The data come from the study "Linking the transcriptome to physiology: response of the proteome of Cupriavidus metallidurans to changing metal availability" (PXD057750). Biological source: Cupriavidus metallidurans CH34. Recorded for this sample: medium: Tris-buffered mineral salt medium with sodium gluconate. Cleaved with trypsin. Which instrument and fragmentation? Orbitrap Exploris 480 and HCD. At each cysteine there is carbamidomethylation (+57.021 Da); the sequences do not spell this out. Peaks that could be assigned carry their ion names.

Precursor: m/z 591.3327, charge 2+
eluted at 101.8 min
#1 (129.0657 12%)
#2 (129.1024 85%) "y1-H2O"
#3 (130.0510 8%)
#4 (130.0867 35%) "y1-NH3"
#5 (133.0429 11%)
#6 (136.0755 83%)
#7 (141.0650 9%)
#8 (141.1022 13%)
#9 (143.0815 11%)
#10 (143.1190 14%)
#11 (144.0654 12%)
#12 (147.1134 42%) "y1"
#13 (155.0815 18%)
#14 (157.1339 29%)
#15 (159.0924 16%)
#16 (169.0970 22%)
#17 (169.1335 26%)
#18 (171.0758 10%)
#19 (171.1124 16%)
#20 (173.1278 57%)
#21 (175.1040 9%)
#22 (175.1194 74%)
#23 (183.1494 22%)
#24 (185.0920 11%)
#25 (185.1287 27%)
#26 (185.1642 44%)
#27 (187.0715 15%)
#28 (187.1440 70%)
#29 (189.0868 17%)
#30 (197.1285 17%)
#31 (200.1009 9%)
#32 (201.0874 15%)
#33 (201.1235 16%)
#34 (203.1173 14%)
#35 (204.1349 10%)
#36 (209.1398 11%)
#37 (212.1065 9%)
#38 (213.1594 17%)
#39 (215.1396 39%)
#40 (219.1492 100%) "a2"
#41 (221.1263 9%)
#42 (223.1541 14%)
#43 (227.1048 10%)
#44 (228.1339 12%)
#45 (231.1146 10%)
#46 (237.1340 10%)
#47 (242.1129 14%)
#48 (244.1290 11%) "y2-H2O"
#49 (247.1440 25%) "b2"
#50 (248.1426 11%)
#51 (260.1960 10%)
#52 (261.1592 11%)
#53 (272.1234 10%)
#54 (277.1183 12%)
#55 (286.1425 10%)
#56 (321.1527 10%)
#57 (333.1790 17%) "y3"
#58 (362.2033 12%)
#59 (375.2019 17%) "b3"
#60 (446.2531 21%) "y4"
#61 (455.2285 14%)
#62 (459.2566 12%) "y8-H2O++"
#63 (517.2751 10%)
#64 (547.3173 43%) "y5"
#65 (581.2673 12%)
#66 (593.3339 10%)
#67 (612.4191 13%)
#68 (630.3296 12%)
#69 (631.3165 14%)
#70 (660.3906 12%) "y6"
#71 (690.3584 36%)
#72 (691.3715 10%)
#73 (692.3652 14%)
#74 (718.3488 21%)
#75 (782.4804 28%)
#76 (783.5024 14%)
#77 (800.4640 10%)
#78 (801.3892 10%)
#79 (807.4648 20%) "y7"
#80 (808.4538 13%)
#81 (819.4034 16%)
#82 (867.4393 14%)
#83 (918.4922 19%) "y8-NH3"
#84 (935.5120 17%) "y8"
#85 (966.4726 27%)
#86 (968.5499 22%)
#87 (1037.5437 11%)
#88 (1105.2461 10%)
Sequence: FVQFITLADK, 0.99
Molecular formula: C57H88N12O15
Calculated monoisotopic mass: 1180.6492 Da
Share of listed intensity explained: 27%
Backbone bonds with an ion: 7 of 9
Species: Cupriavidus metallidurans
Measured neutral mass: 1180.651 Da
Order not shown by the fragments: F1-V2, A8-D9